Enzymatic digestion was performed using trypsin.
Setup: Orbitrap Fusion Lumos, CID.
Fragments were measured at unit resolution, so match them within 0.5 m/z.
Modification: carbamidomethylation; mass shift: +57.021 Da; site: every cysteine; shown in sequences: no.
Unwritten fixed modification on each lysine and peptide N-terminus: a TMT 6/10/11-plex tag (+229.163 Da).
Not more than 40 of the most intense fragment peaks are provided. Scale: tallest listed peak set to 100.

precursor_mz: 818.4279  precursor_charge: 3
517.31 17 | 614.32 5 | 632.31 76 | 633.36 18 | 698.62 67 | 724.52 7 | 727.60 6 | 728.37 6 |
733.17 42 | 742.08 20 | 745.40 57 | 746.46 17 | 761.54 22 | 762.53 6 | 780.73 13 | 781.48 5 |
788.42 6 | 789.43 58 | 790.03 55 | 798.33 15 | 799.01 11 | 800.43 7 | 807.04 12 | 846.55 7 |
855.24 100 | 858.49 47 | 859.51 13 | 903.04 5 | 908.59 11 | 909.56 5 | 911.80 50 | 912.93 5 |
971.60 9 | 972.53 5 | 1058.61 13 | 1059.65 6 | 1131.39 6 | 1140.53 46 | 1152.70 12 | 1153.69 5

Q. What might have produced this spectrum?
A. LFATVFDENESLLLDDNIR
Posterior probability: 0.99

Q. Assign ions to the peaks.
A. y4 517.31 | y5-H2O 614.32 | y5 632.31 | y5 iso1 633.36 | b10^2 698.62 | b11-H2O^2 733.17 | b11^2 742.08 | y6 745.40 | y6 iso1 746.46 | b5 761.54 | b5 iso1 762.53 | b12-H2O^2 789.43 | b12^2 798.33 | b13^2 855.24 | y7 858.49 | y7 iso1 859.51 | b6 908.59 | b6 iso1 909.56 | b14^2 911.80 | y8 971.60 | y8 iso1 972.53 | y9 1058.61 | y9 iso1 1059.65 | b18^2 1140.53 | b8 1152.70 | b8 iso1 1153.69

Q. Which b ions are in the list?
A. b5, b6, b8, b10, b11, b12, b13, b14 and b18.

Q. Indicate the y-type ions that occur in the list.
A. y4, y5, y6, y7, y8 and y9.